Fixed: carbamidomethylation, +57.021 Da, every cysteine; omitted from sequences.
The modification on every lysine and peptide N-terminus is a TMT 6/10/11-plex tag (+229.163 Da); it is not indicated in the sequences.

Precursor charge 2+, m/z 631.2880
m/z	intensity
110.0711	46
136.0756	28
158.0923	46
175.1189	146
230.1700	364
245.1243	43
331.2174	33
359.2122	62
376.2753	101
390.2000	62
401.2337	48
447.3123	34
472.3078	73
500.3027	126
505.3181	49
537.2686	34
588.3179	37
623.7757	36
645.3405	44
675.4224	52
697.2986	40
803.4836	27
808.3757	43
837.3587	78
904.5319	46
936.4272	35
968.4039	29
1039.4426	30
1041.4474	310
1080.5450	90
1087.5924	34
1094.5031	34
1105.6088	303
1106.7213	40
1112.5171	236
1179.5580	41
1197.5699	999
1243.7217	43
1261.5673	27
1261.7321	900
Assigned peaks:
- y1-NH3, 158.09
- y1, 175.12
- intact tag, 230.17
- y2-NH3, 245.12
- b1, 390.20
- b2, 537.27
- b3, 697.30
- y7-CH4SO, 808.38
- b5-CH4SO, 837.36
- b6-CH4SO, 936.43
- p, 1261.57
Leading candidate: CFCM(+15.99)GVSR, probability 90%
Modified residues: oxidation on M4; Molecular formula: C48[13C]4H85N14[15N]O15S3; Monoisotopic mass: 1260.5616 Da; Error: -0.1 ppm; Share of listed intensity explained: 19%; Backbone bonds with an ion: 4 of 7; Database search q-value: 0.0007; Taxon: Homo sapiens; Residues the ladder does not order: M4-S7

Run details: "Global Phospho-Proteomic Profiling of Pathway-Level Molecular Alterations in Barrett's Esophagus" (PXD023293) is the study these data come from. The biological source of the sample is Homo sapiens. Conditions of this sample: material: esophageal biopsy; multiplexed: Barrett's esophagus, paired adjacent normal and non-Barrett's control biopsies. Digested with trypsin. Measurements were performed with Q Exactive HF-X as the instrument. Where isotope peaks gave a fragment's charge, it was converted to its singly charged m/z.